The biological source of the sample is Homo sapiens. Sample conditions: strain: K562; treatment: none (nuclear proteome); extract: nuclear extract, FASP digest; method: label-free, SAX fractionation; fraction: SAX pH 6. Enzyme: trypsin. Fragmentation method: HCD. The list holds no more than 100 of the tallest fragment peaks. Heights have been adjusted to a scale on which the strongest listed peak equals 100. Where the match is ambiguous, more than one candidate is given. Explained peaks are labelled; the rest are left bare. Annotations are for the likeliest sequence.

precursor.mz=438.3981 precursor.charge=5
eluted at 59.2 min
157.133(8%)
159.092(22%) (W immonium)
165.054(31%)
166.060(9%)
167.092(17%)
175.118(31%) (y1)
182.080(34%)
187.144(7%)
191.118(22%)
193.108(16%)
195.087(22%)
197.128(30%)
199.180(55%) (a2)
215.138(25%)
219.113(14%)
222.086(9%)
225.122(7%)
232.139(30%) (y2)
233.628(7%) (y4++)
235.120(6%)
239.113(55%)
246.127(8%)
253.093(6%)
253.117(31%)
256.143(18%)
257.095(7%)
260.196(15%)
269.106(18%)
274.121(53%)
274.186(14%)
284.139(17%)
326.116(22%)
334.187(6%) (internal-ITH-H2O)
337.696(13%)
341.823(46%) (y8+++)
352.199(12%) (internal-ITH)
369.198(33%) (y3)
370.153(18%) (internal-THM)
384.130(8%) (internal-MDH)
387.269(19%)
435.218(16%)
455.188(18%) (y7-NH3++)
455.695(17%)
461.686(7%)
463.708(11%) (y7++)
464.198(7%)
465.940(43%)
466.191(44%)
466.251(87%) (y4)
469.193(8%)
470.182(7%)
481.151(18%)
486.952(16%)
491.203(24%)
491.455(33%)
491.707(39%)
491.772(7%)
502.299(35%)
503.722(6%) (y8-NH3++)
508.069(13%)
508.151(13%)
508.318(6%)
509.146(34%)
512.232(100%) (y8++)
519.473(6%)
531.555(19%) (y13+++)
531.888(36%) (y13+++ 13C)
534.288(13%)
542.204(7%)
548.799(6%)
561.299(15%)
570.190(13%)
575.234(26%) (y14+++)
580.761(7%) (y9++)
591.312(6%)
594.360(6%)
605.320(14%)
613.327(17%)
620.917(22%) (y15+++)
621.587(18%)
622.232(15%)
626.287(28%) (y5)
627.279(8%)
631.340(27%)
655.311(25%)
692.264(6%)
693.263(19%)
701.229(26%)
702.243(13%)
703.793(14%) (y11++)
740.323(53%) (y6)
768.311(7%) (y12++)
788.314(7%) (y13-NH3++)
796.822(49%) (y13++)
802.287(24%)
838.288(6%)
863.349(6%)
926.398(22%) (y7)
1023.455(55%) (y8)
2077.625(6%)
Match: LITHMGEMDHPWNC(cam)PHGR
Probability correct: 98%
Theoretical neutral mass: 2186.9561 Da; Mass error: -0.9 ppm; Protein match: Mismatch repair endonuclease PMS2 (PMS2, P54278); Location: 830-847; Taxon: Homo sapiens; Observed mass: 2186.954 Da